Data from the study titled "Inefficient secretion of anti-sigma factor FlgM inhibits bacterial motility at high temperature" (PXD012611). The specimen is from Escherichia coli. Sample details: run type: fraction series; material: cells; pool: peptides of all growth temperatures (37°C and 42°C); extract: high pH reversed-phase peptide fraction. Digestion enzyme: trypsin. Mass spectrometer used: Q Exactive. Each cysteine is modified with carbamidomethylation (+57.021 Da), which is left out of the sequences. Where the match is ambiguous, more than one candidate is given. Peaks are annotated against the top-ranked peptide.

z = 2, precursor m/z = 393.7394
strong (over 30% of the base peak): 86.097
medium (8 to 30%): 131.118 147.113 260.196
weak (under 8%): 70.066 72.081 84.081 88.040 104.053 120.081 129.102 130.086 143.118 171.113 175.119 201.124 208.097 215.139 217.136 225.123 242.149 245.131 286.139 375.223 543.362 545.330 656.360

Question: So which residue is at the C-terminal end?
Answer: That is lysine (K).

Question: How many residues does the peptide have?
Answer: A total of 7 residues.

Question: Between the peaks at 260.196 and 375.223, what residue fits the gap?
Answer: Gap of 115.027 observed, consistent with residue mass 115.027 for aspartate (D).

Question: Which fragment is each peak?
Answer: 147.113 y1; 260.196 y2; 375.223 y3; 545.330 y5; 242.149 b2; 129.102 y1-H2O; 130.086 y1-NH3; 656.360 y6-NH3; 225.123 b2-NH3; 143.118 internal GI-CO; 171.113 internal GI; 286.139 internal GID; 84.081 imm. K-NH3; 86.097 imm. L/I; 88.040 imm. D

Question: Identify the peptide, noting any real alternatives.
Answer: LQGIDLK
Match confidence: very strong, 98%